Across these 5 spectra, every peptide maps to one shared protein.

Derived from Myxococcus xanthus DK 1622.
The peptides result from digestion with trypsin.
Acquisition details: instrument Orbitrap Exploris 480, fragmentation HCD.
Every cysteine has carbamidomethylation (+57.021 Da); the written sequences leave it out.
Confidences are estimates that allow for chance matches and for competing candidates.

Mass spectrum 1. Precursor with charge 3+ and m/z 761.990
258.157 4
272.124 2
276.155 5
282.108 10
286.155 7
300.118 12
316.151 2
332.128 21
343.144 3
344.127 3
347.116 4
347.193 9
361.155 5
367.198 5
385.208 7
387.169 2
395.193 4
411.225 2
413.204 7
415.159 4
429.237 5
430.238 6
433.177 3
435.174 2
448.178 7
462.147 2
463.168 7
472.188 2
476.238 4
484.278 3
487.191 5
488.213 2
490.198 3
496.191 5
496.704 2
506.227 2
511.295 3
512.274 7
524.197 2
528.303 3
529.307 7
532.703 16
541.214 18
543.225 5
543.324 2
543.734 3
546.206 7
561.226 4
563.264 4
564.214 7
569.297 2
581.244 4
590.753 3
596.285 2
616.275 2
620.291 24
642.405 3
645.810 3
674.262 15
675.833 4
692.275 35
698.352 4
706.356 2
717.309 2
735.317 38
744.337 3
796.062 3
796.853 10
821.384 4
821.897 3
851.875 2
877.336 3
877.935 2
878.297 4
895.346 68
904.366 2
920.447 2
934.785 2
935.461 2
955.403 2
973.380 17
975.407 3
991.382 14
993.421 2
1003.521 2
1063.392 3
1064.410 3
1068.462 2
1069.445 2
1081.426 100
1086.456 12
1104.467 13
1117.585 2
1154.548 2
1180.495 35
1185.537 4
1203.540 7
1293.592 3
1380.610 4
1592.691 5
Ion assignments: 276.155 (y2 +EK), 347.193 (y3 +A), 476.238 (y4 +E), 563.264 (y5 +S), 620.291 (y6 +G), 735.317 (y7 +D), 895.346 (y8 +C), 448.178 (y8^2), 1081.426 (y9 +W), 541.214 (y9^2), 1180.495 (y10 +V), 590.753 (y10^2), 1380.610 (y12 +SI), 1592.691 (y14 +PD), 796.853 (y14^2), 332.128 (b3 +MAE), 463.168 (b4 +M), 564.214 (b5 +T), 692.275 (b6 +Q), 991.382 (b9 +PDS), 1104.467 (b10 +I), 1203.540 (b11 +V), 717.309 (y7-18), 877.336 (y8-18), 1064.410 (y9-17), 532.703 (y9-17^2), 851.875 (y15-18^2), 546.206 (b5-18), 674.262 (b6-18), 973.380 (b9-18), 1086.456 (b10-18), 1185.537 (b11-18), 435.174 (a4), 282.108 (int. PDS-18), 286.155 (int. VW), 300.118 (int. PDS), 316.151 (int. DSI), 343.144 (int. MTQ-18), 347.116 (int. WC), 361.155 (int. MTQ), 413.204 (int. PDSI), 433.177 (int. AEMT), 462.147 (int. WCD), 490.198 (int. EMTQ), 512.274 (int. PDSIV), 698.352 (int. PDSIVW)
Possible identities:
* MAEMTQPDSIVWCDGSEAEK - confident

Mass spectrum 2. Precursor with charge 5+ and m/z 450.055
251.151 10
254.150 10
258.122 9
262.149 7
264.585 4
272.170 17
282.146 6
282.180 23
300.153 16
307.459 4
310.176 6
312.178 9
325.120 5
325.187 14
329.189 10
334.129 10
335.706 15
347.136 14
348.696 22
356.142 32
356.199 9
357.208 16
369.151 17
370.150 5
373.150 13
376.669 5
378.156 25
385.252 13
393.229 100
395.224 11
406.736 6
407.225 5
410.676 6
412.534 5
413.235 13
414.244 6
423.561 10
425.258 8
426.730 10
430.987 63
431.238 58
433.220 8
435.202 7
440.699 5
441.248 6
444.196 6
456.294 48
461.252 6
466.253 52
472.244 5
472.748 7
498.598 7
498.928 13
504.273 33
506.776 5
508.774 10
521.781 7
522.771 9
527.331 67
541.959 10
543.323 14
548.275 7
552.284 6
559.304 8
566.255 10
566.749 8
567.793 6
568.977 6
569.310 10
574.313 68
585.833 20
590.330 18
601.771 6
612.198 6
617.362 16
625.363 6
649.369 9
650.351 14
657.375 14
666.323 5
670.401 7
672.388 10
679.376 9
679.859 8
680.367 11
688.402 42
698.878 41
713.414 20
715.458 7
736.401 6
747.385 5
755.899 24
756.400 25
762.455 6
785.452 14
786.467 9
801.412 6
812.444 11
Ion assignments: 312.178 (y2 +HR), 425.258 (y3 +L), 521.781 (y8^2), 585.833 (y9^2 +K), 650.351 (y10^2 +E), 698.878 (y11^2 +P), 466.253 (y11^3), 755.899 (y12^2 +N), 504.273 (y12^3), 812.444 (y13^2 +L), 541.959 (y13^3), 574.313 (y14^3 +P), 300.153 (b3 +EGI), 413.235 (b4 +L), 747.385 (y12-17^2), 282.146 (b3-18), 395.224 (b4-18), 672.388 (b12-17^2), 325.187 (int. PLN), 414.244 (int. EKR), 679.376 (int. PLNPEK), 756.400 (y12^2+i)
Possible identities:
* EGILIPLNPEKRPNSYLHR - confident

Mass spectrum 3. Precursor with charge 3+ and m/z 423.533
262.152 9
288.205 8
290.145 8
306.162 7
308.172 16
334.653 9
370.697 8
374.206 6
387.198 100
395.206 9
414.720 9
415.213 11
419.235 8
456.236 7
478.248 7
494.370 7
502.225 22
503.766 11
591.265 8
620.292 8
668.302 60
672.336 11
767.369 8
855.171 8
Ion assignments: 290.145 (y2 +DR), 387.198 (y3 +P), 502.225 (y4 +D), 308.172 (b3 +GLH), 395.206 (b4 +S), 668.302 (b7 +TGD), 334.653 (b7^2), 767.369 (b8 +V)
Possible identities:
* GLHSTGDVDPDR - confident

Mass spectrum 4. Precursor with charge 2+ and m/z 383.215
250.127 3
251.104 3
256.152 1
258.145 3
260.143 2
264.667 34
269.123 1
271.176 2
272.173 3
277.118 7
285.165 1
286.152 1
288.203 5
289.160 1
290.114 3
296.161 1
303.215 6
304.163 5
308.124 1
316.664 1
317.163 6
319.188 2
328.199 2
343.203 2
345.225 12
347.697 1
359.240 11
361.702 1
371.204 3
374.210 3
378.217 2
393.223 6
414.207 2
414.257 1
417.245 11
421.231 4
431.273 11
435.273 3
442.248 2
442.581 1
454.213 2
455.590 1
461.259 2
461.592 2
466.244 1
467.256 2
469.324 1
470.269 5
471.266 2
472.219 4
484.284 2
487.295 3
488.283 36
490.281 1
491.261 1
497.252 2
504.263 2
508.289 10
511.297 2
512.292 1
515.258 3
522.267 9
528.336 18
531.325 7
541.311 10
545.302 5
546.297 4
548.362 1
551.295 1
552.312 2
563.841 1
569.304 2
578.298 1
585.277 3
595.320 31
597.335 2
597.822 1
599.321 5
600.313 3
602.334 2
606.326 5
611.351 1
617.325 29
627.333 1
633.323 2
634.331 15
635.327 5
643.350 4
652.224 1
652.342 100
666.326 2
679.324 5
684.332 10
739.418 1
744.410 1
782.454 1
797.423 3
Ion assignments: 345.225 (y3 +LGR), 508.289 (y4 +Y), 595.320 (y5 +S), 652.342 (y6 +G), 258.145 (b3 +IGS), 328.199 (y3-17), 490.281 (y4-18), 491.261 (y4-17), 578.298 (y5-17), 289.160 (y5-18^2), 634.331 (y6-18), 374.210 (parent-18^2), 290.114 (int. GSY-18), 308.124 (int. GSY)
Possible identities:
* IGSYLGR - fairly confident

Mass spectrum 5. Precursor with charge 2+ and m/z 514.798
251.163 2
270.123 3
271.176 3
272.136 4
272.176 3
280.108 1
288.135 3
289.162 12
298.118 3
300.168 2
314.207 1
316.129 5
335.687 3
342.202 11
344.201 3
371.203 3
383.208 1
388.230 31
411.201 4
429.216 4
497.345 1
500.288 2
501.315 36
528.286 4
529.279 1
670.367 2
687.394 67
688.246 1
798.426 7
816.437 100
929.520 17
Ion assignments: 289.162 (y2 +NR), 388.230 (y3 +V), 501.315 (y4 +I), 251.163 (y4^2), 687.394 (y5 +W), 344.201 (y5^2), 816.437 (y6 +E), 929.520 (y7 +L), 342.202 (b3 +VLE), 528.286 (b4 +W), 272.136 (y2-17), 371.203 (y3-17), 670.367 (y5-17), 335.687 (y5-17^2), 798.426 (y6-18), 314.207 (a3), 500.288 (a4), 272.176 (int. WI-28), 288.135 (int. EW-28), 298.118 (int. EW-18), 300.168 (int. WI), 316.129 (int. EW), 411.201 (int. LEW-18), 429.216 (int. LEW)
Possible identities:
* VLEWIVNR - confident

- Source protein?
  Phosphoenolpyruvate carboxykinase [GTP] (pckG, Q1DCV2).

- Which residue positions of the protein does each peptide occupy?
  MAEMTQPDSIVWCDGSEAEK (27-46), EGILIPLNPEKRPNSYLHR (56-74), GLHSTGDVDPDR (180-191), IGSYLGR (225-231), VLEWIVNR (510-517).

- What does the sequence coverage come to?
  66 of 597 residues, which is 11%.